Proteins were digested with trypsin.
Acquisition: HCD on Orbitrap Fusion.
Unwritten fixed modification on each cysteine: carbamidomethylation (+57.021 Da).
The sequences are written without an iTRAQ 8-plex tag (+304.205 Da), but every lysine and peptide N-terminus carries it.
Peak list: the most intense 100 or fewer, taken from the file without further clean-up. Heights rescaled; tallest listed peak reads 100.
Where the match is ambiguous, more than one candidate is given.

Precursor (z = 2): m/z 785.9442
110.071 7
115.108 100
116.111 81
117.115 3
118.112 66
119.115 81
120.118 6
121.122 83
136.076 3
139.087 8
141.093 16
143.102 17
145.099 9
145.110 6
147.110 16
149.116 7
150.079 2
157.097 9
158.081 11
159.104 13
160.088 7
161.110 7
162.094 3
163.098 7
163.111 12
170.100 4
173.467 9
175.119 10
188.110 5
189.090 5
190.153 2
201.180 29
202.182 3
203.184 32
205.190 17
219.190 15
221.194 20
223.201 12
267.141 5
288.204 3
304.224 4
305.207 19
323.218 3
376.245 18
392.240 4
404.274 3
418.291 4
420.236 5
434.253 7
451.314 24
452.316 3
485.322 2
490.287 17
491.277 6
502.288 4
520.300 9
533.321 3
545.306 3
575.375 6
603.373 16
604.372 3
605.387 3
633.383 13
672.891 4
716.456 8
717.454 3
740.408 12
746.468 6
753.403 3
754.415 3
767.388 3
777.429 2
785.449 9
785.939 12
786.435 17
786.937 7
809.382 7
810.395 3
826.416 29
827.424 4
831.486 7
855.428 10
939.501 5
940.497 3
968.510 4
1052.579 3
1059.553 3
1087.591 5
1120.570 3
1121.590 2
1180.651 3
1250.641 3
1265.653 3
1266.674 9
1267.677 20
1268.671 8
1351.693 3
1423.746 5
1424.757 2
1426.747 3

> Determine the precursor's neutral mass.
(m/z − 1.00728) × 2 = 1569.874 Da.

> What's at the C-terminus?
The residue is lysine (K).

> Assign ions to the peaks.
115.11 reporter ion, 121.12 reporter ion, 116.11 reporter ion, 119.12 reporter ion, 118.11 reporter ion, 451.31 y1, 305.21 tag ion, 376.25 b1, 490.29 b2, 786.44 precursor^2+ isotope, 603.37 b3, 785.94 precursor^2+, 740.41 y4, 855.43 y5, 716.46 b4, 831.49 b5, 786.94 precursor^2+ 2nd isotope, 575.38 a3, 120.12 reporter ion, 968.51 y6, 452.32 y1 isotope, 717.45 b4 isotope, 604.37 b3 isotope, 117.12 reporter ion, 1120.57 b8, 777.43 precursor-NH3^2+

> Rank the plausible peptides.
ANLIN(deam)SSDK
Confidence: very high, 99%

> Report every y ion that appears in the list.
y1, y4, y5 and y6.

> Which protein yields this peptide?
Nebulin isoform 3 (A0A481BBQ7), residues 2476 to 2484 (other genes whose proteins hold it: 42).

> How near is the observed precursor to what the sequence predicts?
The calculated m/z equals 785.9485; accordingly, the error equals -5.4 ppm.